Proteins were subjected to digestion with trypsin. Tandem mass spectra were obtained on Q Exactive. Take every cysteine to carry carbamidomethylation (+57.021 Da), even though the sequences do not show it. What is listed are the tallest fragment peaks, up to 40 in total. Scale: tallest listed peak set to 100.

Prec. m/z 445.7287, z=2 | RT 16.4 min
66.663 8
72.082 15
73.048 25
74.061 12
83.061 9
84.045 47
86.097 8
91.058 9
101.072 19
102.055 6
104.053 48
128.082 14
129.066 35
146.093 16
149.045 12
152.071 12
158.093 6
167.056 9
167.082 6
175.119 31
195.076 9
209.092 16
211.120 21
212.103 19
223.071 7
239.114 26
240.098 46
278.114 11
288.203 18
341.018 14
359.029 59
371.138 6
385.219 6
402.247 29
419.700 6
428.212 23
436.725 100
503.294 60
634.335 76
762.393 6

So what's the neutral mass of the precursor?
The value is 889.443 Da, the product of (m/z − 1.00728) and 2.

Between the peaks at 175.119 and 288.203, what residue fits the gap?
Delta = 113.084; match: leucine or isoleucine (L/I) (residue mass 113.084).

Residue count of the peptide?
It contains 7 residues.

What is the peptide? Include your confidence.
- QQMTNLR (0.99)

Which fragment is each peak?
74.061 = imm(T); 84.045 = imm(Q-NH3); 86.097 = imm(L/I); 101.072 = a1; 104.053 = imm(M); 158.093 = y1-NH3; 175.119 = y1; 239.114 = b2-H2O; 240.098 = b2-NH3; 288.203 = y2; 371.138 = b3-NH3; 385.219 = y3-NH3; 402.247 = y3; 436.725 = precursor-H2O 2+; 503.294 = y4; 634.335 = y5; 762.393 = y6

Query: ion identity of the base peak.
mz=436.725; ion=precursor-H2O 2+; description=the whole peptide after loss of water

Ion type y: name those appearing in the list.
y1, y2, y3, y4, y5 and y6.

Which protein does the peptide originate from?
Large ribosomal subunit protein uL13 (rplM, A1B6A9), residues 118 to 124.

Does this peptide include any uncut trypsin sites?
Zero.